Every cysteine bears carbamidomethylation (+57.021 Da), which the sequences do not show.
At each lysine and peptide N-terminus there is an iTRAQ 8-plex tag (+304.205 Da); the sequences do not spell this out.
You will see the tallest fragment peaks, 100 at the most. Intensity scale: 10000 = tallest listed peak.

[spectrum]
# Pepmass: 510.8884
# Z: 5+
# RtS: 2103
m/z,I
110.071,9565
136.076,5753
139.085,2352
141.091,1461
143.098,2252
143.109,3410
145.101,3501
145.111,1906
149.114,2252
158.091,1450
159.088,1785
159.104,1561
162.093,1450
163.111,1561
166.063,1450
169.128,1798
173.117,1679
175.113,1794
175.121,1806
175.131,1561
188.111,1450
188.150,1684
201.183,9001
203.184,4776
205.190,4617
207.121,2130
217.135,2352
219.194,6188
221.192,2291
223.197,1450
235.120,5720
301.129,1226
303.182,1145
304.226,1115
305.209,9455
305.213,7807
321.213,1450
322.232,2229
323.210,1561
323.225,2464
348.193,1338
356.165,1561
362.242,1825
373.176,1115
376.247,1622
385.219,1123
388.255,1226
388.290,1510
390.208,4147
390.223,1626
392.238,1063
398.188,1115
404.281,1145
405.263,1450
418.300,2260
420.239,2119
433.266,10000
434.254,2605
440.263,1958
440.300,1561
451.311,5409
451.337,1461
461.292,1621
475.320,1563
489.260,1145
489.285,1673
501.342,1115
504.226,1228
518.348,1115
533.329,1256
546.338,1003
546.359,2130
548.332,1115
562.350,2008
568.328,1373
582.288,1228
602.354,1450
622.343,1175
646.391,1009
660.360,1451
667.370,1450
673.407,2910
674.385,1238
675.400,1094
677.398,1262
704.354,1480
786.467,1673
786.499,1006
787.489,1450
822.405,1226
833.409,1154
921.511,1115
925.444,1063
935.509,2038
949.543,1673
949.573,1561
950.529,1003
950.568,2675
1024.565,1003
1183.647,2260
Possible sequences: {"QLMEEKPHYLALVSQR": "99%"}
Modified residues: only the fixed ones
Error: -7.6 ppm
Explained intensity: 27%
Bonds covered: 11 of 15
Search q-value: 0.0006
Protein match: Spectrin beta chain (SPTB, A0ABI8ABE0)
Species: Felis catus
Measured neutral mass: 2549.406 Da
Residues the ladder does not order: E4-K6, P7-H8, Y9-L10
Peak assignments: [(110.07, "imm(H)"), (136.08, "imm(Y)"), (158.09, "y1-NH3"), (175.12, "y1"), (303.18, "y2"), (305.21, "tag ion"), (348.19, "YLA internal"), (373.18, "y3-NH3"), (390.21, "y3"), (433.27, "b1"), (489.29, "y4"), (546.36, "b2"), (602.35, "y5"), (660.36, "b3-NH3"), (673.41, "y6"), (675.40, "b6-H2O^2"), (677.40, "b3"), (949.54, "y8"), (1183.65, "y10")]

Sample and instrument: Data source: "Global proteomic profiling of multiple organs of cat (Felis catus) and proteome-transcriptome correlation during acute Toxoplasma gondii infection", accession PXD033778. Source species: Felis catus. Digestion of the proteins employed trypsin. Acquisition was done on TripleTOF 5600.